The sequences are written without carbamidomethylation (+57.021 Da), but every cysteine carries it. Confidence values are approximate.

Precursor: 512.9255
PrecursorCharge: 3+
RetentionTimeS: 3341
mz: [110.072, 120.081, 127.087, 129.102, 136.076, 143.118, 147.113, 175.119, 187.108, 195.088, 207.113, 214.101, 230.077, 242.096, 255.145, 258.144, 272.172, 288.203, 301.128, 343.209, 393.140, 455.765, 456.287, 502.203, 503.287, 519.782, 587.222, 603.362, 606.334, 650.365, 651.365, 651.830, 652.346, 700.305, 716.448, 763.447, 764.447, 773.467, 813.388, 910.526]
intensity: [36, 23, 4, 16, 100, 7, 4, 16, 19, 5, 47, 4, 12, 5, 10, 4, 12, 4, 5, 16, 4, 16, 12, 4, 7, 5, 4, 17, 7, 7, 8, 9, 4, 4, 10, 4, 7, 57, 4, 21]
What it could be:
1. AYDNYHGLFIAPR: 0.99
Molecular formula: C72H101N19O19; Calculated mass: 1535.7521 Da; Precursor mass error: +1.7 ppm; Intensity explained: 74%; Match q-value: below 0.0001; Species: Dreissena polymorpha; Neutral mass: 1535.755 Da; Stretches of unproven order: A1-Y2, D3-Y5, F9-I10
Peak labels: immonium H (110.072) | immonium F (120.081) | immonium Y (136.076) | y(1) (175.119) | internal-HG (195.088) | a(2) (207.113) | internal-DN (230.077) | y(2)-NH3 (255.145) | y(2) (272.172) | internal-YH (301.128) | y(3) (343.209) | internal-YDN (393.140) | y(8)²⁺ (455.765) | y(5) (603.362) | y(11)²⁺ (651.830) | y(6) (716.448) | y(7) (773.467) | y(8) (910.526)

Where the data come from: Sample: Dreissena polymorpha. For digestion, trypsin was used. Spectra were acquired on Q Exactive.